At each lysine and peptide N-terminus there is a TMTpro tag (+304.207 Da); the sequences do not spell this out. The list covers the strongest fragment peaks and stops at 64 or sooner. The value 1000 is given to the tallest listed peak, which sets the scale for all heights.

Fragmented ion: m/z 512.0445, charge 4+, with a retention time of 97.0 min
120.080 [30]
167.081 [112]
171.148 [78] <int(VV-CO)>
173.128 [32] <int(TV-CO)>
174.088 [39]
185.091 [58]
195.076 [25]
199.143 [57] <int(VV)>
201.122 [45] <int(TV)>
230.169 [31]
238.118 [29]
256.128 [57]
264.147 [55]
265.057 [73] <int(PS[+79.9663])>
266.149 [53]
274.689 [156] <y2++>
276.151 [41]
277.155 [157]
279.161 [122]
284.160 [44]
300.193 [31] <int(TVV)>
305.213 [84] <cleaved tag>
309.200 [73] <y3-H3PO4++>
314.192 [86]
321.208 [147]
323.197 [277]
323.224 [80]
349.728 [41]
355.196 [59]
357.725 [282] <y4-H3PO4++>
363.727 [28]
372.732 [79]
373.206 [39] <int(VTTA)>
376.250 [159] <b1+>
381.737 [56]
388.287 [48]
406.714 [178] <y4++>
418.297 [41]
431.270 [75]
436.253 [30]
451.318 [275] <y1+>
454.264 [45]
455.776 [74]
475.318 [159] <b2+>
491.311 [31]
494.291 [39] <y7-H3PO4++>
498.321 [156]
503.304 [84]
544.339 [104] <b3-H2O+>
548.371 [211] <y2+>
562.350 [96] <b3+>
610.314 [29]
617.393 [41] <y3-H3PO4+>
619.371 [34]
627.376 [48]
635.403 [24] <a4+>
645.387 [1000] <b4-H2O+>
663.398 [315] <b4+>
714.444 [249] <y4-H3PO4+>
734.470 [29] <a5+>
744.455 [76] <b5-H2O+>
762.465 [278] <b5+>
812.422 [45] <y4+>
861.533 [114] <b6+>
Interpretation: AVSTVVVTTAPS[+79.9663]PK (99%)
Mods: phosphorylation on S12 | Formula: C76[13C]14H156N17[15N]4O29P | Theoretical neutral mass: 2044.1467 Da | Precursor mass error: +1.1 ppm | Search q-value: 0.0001

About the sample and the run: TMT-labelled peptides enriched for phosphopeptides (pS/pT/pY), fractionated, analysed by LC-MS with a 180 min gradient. Conditions of this sample: fraction: 1. enzyme=trypsin. Precursor fragmentation: HCD.